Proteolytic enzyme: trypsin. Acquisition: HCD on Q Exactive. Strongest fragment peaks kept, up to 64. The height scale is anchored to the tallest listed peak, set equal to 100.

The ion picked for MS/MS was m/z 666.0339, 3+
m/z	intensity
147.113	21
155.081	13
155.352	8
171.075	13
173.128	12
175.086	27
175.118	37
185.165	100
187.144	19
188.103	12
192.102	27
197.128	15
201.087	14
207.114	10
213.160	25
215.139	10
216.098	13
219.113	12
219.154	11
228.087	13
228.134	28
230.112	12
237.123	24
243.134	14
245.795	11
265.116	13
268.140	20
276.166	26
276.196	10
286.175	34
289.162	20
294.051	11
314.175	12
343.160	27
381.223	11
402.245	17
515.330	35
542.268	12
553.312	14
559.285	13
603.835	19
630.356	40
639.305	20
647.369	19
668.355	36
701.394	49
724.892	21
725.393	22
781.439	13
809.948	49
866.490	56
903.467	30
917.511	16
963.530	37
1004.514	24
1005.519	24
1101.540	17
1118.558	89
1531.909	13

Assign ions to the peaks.
175.12: y1 | 237.12: a2 | 265.12: b2 | 276.17: y2 | 559.29: y5 | 603.84: y11^2 | 639.31: y6-17 | 668.36: y12^2 | 724.89: y13^2 | 725.39: y13^2+i | 781.44: y14^2 | 809.95: y15^2 | 963.53: y9

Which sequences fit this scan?
* YTLGLIESRPPLPPGETR, 99%

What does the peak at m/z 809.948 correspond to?
m/z 809.948 is identified as y15^2, representing the last 15 residues (GLIESRPPLPPGETR), charge 2+.

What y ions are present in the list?
y1, y2, y5, y9, y11, y12, y13, y14 and y15.

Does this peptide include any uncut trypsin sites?
No, none.